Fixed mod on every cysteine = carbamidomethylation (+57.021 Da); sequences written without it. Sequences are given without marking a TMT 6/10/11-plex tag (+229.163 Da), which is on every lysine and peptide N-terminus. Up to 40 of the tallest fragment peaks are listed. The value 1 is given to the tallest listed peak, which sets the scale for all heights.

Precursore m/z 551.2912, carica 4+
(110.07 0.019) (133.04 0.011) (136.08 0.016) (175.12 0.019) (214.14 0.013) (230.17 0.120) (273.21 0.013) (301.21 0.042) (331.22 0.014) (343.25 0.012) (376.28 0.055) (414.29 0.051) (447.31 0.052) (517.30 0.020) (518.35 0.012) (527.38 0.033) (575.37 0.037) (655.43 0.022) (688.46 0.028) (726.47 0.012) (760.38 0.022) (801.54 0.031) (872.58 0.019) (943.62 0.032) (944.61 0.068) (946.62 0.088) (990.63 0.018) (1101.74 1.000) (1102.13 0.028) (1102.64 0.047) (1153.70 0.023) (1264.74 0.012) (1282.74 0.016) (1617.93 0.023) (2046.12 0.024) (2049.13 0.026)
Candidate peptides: {"TWQDCEYKDAAK": 0.90}
Chemical formula: C89[13C]12H155N20[15N]3O29S
Explained intensity: 18%
Source protein: Kininogen-1 (KNG1, P01042)
Taxon: Homo sapiens
Order not fixed by the main ion series: Q3-D4, K8-D9
Assigned peaks: 230.17 is cleaved tag, 376.28 is y1, 447.31 is y2, 1153.70 is y6, 760.38 is b4, 517.30 is b2, 990.63 is y5, 136.08 is imm(Y), 1282.74 is y7, 331.22 is b1, 518.35 is y3, 133.04 is imm(C(cam))

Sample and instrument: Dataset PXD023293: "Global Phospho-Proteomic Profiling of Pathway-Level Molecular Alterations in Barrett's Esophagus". Taxon: Homo sapiens. The sample: material: esophageal biopsy; multiplexed: Barrett's esophagus, paired adjacent normal and non-Barrett's control biopsies. The sample was digested using trypsin. Acquired on Q Exactive HF-X. These are deconvoluted peaks, so an ion of higher charge, the precursor included, can appear at its 1+ m/z.